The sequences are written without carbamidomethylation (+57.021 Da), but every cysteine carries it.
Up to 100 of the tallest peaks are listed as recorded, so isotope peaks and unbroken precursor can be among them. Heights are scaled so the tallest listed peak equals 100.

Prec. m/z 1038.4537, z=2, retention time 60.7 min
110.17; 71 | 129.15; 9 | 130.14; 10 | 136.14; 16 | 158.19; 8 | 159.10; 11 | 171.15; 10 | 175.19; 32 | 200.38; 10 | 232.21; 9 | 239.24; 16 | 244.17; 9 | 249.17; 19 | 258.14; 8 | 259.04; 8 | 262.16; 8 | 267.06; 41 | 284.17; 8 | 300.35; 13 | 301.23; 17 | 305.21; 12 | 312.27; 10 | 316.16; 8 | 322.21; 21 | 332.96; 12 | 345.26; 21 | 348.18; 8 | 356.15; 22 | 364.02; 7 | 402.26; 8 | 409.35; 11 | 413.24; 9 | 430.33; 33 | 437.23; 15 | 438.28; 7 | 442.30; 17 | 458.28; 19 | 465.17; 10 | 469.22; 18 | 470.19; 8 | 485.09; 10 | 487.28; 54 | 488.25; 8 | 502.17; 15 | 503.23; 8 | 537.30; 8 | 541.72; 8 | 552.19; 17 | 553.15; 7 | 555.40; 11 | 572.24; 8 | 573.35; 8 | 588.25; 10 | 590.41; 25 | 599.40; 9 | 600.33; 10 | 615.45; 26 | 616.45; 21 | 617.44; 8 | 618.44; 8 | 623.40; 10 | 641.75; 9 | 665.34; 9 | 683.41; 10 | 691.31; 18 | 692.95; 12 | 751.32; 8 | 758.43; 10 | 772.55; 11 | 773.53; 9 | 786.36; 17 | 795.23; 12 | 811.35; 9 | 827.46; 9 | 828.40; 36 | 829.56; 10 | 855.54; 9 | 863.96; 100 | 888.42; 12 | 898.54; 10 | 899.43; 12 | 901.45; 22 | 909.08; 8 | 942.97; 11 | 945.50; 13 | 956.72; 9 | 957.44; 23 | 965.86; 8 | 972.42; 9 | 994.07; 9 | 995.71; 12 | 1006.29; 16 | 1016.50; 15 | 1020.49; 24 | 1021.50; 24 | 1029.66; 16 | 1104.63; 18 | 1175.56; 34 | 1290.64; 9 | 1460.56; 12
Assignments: 110.17 = imm H, 136.14 = imm Y, 158.19 = y1-NH3, 175.19 = y1, 232.21 = y2, 322.21 = a2, 413.24 = y4-NH3, 430.33 = y4, 469.22 = b3-H2O, 470.19 = b3-H2O 13C, 487.28 = b3, 488.25 = b3 13C, 572.24 = y5-H2O, 573.35 = y5-NH3, 588.25 = a4 or y10++, 590.41 = y5, 691.31 = y6, 758.43 = a6, 786.36 = b6, 828.40 = y7, 829.56 = y7 13C, 863.96 = y15++, 901.45 = b7, 945.50 = y16++, 957.44 = y8, 972.42 = b8, 1029.66 = precursor-H2O++, 1104.63 = y9, 1175.56 = y10, 1290.64 = y11
Rank 1: WYHEGLDAFEHTCPTGR
Match probability: 99%
Other contenders: none in contention
Formula: C92H126N26O28S
Mass error: -1.3 ppm
Measured neutral mass: 2074.893 Da

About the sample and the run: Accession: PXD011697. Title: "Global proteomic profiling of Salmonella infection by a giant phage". Organism(s): Salmonella phage SPN3US. Recorded for this sample: material: cells; medium: M9CA medium with glucose. Protein digestion was performed with trypsin. Analysis was carried out on Orbitrap Fusion Lumos. Fragment m/z values are accurate only to about 0.5.